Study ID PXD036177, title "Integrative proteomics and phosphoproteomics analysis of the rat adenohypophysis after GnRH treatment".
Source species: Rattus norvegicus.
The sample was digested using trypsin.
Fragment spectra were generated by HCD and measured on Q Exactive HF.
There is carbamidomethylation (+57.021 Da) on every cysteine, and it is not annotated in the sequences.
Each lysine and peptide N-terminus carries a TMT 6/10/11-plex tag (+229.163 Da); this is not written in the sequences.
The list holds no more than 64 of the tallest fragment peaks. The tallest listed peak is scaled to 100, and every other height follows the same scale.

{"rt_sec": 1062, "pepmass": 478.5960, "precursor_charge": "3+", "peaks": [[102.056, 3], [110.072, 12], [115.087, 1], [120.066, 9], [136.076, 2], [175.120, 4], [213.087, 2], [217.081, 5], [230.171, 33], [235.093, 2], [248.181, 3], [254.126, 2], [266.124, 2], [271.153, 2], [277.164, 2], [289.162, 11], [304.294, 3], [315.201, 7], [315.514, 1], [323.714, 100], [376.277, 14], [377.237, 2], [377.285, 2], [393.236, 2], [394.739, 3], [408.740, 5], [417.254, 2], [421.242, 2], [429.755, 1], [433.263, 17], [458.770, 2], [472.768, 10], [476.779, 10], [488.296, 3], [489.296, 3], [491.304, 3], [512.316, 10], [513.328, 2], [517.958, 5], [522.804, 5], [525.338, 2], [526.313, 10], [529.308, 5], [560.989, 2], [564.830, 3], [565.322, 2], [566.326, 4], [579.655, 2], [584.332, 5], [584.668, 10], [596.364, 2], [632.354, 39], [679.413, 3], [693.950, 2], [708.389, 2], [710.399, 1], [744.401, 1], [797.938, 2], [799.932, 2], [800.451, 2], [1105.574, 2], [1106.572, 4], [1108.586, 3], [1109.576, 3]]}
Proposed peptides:
  AQHLHQLAADT (0.90)
Intensity explained: 22%; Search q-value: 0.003; Protein match: Somatotropin (Gh1, P01244); Species: Rattus norvegicus; Peptide ends: one end was not made by the enzyme; Order not fixed by the main ion series: A1-H3
Peak labels:
102.056 → y1-18
110.072 → imm(H)
120.066 → y1
217.081 → y2-18
230.171 → tag ion
235.093 → y2
408.740 → b5^2+
472.768 → b6^2+
529.308 → b7^2+
564.830 → b8^2+
566.326 → b3
679.413 → b4